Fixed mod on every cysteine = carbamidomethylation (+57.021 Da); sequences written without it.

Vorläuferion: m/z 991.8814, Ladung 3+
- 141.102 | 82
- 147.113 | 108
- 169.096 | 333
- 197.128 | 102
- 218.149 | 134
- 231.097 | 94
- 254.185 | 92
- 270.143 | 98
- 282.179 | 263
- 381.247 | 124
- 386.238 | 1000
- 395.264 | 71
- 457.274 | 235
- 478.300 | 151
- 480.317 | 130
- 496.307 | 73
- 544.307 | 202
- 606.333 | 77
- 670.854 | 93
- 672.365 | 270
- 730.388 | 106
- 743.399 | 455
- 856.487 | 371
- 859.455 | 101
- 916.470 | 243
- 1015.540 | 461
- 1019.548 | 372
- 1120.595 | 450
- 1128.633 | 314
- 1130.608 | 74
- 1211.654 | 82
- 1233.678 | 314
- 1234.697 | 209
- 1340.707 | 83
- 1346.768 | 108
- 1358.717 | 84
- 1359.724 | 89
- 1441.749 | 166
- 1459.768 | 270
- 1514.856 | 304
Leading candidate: VPALVTDYGVLTETPAILTYIAQSAPAAK, near certain, 99%
Modifications: none | Elemental formula: C137H221N31O42 | Calculated mass: 2972.6110 Da | Matched intensity: 90% | Cleavages seen: 21 of 28 | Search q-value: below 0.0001 | Order not fixed by the main ion series: V1-P2, A3-L4, T6-Y8, T12-E13, P15-A16, P26-A27
Assignments: 141.10 = int(PA-CO) | 147.11 = y1 | 169.10 = int(PA) | 197.13 = b2 | 218.15 = y2 | 231.10 = int(TE) | 270.14 = int(TPA) | 282.18 = int(PAL) | 381.25 = b4 | 386.24 = y4 | 395.26 = int(PAIL) | 457.27 = y5 | 480.32 = b5 | 544.31 = y6 | 672.37 = y7 | 743.40 = y8 | 856.49 = y9 | 859.46 = b8 | 916.47 = b9 | 1015.54 = b10 | 1019.55 = y10 | 1120.60 = y11 | 1128.63 = b11 | 1130.61 = y22-H2O++ | 1211.65 = b12-H2O | 1233.68 = y12 | 1340.71 = b13-H2O | 1346.77 = y13 | 1358.72 = b13 | 1359.72 = b13 13C | 1441.75 = b14-H2O | 1459.77 = b14 | 1514.86 = y15

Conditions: Protease used: trypsin. The instrument was Orbitrap Exploris 480, and the fragmentation method was HCD.